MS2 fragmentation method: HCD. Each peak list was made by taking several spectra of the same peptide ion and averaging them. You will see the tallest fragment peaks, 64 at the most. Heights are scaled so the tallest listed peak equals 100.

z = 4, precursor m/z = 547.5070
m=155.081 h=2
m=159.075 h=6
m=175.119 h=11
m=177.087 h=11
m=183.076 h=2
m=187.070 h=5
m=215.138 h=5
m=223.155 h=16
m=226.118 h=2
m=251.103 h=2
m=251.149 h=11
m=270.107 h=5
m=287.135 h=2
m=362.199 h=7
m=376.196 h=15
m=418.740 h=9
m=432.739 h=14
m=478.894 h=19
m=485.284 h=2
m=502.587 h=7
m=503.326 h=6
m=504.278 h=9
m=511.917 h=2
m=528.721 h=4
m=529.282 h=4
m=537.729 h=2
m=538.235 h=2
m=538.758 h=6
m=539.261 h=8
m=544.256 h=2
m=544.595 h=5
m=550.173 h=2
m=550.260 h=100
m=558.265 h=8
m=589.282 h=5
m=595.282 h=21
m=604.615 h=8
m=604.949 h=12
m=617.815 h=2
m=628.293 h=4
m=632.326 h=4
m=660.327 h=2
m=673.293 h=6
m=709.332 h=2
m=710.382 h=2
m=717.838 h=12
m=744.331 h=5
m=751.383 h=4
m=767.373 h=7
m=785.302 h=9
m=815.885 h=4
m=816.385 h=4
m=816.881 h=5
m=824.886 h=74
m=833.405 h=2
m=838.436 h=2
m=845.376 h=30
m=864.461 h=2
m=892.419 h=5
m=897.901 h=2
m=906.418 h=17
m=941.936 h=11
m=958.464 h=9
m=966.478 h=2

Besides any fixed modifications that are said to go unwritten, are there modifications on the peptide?
None.

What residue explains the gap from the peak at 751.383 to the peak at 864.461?
Here the gap is 113.078, a match for leucine or isoleucine (L/I) with its residue mass of 113.084.

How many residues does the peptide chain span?
It contains 20 residues.

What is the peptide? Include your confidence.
{"RKAEEHISSSHGDVDYAQAS": 0.99}

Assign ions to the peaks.
b15+++ = 550.260; b15++ = 824.886; b13+++ = 478.894; b16++ = 906.418; int(HI-CO) = 223.155; b7++ = 432.739; b16+++ M+1 = 604.949; b13++ = 717.838; y2 = 177.087; int(HI) = 251.149; b17++ = 941.936; b16+++ = 604.615; b14++ = 767.373; y2-H2O = 159.075; b15-H2O++ M+2 = 816.881; b15-H2O++ M+1 = 816.385; b6 = 751.383; b17+++ = 628.293; b15-H2O++ = 815.885; b14+++ = 511.917; b7 = 864.461; b16-NH3++ = 897.901; b4 = 485.284; y3-H2O = 287.135; b13-NH3++ = 709.332; b12++ = 660.327

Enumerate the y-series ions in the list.
y2.

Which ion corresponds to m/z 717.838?
At m/z 717.838: b13++, corresponding to the first 13 residues (RKAEEHISSSHGD), charge 2+.